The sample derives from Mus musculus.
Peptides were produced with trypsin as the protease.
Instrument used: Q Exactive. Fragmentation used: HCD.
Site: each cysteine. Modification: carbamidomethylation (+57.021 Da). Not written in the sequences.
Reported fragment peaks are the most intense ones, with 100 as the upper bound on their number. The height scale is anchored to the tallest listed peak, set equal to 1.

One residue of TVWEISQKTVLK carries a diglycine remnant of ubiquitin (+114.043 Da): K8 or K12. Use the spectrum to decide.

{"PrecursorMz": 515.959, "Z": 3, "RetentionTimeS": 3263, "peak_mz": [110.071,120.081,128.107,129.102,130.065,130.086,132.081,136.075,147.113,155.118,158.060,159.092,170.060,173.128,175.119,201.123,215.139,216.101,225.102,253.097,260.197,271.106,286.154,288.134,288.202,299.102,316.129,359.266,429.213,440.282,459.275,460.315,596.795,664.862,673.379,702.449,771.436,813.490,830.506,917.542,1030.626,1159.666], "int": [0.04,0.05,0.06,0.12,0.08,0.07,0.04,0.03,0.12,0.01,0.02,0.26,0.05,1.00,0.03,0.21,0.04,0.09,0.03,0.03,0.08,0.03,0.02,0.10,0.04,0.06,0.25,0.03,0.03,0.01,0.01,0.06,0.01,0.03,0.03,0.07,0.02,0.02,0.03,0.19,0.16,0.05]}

The answer is K8, corresponding to TVWEISQK(gg)TVLK. Ion(s) y1 at 147.113, y2 at 260.197 and y4 at 460.315: match for K8, no match for K12.

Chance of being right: 99%
Explained peaks: 147.11 (y1); 260.20 (y2); 359.27 (y3); 460.32 (y4); 702.45 (y5); 830.51 (y6); 917.54 (y7); 459.28 (y7++); 1030.63 (y8); 1159.67 (y9); 673.38 (y10++); 201.12 (b2); 129.10 (y1-H2O); 130.09 (y1-NH3); 813.49 (y6-NH3); 664.86 (y10-NH3++); 173.13 (a2); 286.15 (int. VW); 288.13 (int. WE-CO); 316.13 (int. WE); 429.21 (int. WEI); 159.09 (imm W)